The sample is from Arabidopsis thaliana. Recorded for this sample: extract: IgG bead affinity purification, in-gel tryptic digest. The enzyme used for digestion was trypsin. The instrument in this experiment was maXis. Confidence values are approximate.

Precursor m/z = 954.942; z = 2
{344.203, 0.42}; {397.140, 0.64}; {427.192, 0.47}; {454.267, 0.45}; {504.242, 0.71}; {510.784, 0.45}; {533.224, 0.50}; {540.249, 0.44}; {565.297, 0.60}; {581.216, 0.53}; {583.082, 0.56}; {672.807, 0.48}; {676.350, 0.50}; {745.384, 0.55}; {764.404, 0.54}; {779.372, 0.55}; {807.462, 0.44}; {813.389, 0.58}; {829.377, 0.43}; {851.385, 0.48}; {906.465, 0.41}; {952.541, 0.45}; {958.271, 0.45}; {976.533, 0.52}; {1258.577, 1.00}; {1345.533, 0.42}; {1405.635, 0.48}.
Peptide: DFIQFLDSMYMEEIK, 60%
Observed mass: 1907.869 Da
Peak identities: 504.24 (b4), 764.40 (b6), 1258.58 (y10), 1405.64 (y11)